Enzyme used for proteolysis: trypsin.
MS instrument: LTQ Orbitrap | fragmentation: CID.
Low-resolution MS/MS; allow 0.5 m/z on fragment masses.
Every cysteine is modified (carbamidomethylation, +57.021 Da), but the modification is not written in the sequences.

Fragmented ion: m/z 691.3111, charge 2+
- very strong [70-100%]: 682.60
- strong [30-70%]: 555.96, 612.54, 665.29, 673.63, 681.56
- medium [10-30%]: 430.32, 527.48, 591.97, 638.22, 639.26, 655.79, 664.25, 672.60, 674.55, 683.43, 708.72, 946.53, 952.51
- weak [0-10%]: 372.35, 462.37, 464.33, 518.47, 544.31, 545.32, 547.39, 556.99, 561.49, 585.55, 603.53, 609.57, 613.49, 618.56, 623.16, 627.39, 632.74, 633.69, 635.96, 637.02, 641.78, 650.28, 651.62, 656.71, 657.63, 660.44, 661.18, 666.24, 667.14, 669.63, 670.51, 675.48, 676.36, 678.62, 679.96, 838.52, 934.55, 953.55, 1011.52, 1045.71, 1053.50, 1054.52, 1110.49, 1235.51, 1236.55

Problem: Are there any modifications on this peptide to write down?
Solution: No, none.

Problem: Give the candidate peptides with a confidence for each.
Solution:
  GTLGPCDHNPGEK [99%]

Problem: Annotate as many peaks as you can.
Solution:
y4: 430.32
y5: 544.31
y6: 681.56
y9: 1053.50
y9²⁺: 527.48
y10: 1110.49
y10²⁺: 555.96
y11²⁺: 612.54
b8: 838.52
b9: 952.51
b12: 1235.51
b9-H2O: 934.55
p-H2O²⁺: 682.60
b9+i: 953.55
y9+i: 1054.52
b12+i: 1236.55

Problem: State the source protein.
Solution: Calmodulin-regulated spectrin-associated protein 2 (Camsap2, Q8C1B1), residues 1031 to 1043.

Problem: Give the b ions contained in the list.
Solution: b8, b9 and b12.

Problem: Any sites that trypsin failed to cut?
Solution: There are none.

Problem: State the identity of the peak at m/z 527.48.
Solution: The annotation at m/z 527.48 is y9²⁺, which stands for the last 9 residues (PCDHNPGEK), charge 2+.